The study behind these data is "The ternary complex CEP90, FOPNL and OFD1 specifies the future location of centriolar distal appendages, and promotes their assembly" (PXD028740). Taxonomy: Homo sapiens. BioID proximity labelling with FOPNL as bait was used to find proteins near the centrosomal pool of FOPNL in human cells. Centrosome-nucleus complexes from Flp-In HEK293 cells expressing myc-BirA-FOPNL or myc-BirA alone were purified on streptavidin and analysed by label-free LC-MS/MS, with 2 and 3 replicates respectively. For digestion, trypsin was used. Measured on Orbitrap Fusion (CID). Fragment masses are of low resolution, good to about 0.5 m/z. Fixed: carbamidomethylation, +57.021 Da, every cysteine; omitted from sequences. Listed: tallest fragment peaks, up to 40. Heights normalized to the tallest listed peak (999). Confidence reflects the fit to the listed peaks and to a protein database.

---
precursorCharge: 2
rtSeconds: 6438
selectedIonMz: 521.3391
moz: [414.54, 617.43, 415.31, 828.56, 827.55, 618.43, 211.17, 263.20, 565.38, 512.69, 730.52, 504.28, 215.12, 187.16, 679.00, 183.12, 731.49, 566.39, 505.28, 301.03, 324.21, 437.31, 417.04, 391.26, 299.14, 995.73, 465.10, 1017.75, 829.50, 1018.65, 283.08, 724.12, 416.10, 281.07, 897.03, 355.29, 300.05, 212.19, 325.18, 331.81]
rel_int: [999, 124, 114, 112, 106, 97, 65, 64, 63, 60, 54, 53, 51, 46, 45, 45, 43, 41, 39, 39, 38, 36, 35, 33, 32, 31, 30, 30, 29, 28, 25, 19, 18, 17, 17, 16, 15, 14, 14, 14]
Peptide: LTPLILKPF 99%
Molecular formula: C53H88N10O11; Calculated mass: 1040.6634 Da; Precursor error: +0.2 ppm; Explained intensity: 56%; Cleavages seen: 6 of 8; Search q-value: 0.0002; Source protein: Delta(14)-sterol reductase LBR (LBR, Q14739); Location: 117-125; Neutral mass: 1040.664 Da; Order not shown by the fragments: L1-T2, P8-F9
Ions assigned:
a2: 187.16
b2: 215.12
y2: 263.20
y3: 391.26
y7^2: 414.54
y4: 504.28
y5: 617.43
y6: 730.52
y7: 827.55